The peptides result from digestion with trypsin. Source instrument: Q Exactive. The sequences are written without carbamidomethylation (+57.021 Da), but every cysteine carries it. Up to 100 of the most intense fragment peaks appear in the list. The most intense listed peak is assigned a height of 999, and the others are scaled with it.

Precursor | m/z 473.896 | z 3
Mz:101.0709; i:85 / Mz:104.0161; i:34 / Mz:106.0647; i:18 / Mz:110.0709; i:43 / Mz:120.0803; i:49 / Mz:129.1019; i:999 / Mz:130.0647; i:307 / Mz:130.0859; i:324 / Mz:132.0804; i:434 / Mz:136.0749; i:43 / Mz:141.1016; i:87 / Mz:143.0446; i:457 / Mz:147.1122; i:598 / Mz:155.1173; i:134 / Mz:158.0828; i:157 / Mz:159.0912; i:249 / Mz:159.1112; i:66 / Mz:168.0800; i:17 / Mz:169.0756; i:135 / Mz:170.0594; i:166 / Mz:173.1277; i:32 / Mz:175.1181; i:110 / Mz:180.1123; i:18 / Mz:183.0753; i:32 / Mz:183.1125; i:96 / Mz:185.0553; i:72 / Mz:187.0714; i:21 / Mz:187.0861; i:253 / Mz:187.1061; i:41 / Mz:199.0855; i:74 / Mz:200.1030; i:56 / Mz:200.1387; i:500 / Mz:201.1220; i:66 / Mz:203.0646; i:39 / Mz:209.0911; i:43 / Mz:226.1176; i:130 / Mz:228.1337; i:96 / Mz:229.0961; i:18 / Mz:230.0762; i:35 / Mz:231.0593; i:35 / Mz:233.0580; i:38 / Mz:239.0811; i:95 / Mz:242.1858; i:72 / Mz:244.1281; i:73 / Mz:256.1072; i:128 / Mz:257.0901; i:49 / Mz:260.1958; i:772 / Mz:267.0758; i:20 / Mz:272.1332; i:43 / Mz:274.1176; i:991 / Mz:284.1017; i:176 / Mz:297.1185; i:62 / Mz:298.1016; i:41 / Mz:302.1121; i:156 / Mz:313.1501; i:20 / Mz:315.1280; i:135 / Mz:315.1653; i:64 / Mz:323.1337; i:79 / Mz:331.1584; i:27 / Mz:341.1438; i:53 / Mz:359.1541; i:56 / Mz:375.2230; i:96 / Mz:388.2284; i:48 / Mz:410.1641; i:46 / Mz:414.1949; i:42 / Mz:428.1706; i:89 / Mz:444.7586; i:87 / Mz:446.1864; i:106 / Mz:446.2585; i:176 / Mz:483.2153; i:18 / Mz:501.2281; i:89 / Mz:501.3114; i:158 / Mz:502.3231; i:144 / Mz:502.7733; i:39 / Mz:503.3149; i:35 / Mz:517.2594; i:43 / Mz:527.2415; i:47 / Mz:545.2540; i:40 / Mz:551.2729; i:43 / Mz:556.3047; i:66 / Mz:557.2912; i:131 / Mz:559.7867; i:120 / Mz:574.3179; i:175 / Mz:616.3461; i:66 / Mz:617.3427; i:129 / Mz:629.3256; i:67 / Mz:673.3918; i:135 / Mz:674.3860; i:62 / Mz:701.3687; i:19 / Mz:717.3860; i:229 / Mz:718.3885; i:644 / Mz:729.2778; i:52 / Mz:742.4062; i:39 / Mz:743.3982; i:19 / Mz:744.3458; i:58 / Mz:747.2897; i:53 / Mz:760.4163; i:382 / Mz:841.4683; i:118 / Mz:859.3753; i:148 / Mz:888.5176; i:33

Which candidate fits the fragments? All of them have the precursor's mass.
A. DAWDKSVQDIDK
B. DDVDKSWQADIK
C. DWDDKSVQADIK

The answer is C.

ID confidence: near certain, 99%
Peak labels: 101.0709 (imm. Q); 129.1019 (y1-18); 130.0859 (y1-17); 147.1122 (y1); 159.0912 (imm. W); 242.1858 (y2-18); 260.1958 (y2); 274.1176 (a2); 284.1017 (b2-18); 302.1121 (b2); 313.1501 (int. DKS-18); 315.1280 (int. QAD); 315.1653 (int. SVQ); 331.1584 (int. DKS); 359.1541 (int. DDK); 375.2230 (y3); 414.1949 (int. VQAD); 444.7586 (y8(2+)); 446.1864 (int. DDKS); 446.2585 (y4); 551.2729 (y10-17(2+)); 556.3047 (y5-18); 557.2912 (y5-17); 559.7867 (y10(2+)); 574.3179 (y5); 673.3918 (y6); 729.2778 (b6-18); 742.4062 (y7-18); 747.2897 (b6); 760.4163 (y7); 888.5176 (y8)